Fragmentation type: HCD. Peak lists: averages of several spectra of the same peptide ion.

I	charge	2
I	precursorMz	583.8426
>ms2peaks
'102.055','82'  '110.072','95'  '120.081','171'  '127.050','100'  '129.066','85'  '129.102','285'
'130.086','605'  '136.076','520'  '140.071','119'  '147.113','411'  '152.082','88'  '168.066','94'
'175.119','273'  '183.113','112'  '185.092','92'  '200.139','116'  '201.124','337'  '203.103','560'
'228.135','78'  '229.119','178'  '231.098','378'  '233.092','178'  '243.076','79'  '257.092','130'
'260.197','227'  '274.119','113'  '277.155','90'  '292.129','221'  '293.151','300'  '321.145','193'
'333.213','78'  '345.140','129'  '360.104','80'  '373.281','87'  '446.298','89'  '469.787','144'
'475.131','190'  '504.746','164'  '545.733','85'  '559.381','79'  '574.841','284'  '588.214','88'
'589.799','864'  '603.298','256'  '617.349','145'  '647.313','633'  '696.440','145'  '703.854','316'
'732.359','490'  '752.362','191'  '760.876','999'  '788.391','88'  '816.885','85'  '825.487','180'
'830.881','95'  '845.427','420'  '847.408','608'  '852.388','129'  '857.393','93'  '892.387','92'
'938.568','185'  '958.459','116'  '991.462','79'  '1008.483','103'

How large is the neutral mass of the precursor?
The m/z less the proton mass (1.00728), all multiplied by 2, is 1165.671 Da.

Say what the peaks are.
{"147.113": "y(1) +K", "333.213": "y(3) +SV", "446.298": "y(4) +L", "559.381": "y(5) +I", "696.440": "y(6) +H", "825.487": "y(7) +E", "938.568": "y(8) +L", "469.787": "y(8)(2+)", "229.119": "b(2) +EV", "129.102": "y(1)-H2O", "130.086": "y(1)-NH3", "102.055": "a(1)", "201.124": "a(2)", "574.841": "precursor-H2O(2+)", "110.072": "Imm-H"}

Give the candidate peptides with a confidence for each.
EVLEHILSVK
Posterior probability: 99%
Could also be: nothing close

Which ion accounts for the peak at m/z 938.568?
What appears at m/z 938.568 is y(8), namely the last 8 residues (LEHILSVK), charge 1+.

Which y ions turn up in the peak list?
y1, y3, y4, y5, y6, y7 and y8.

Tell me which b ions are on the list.
b2.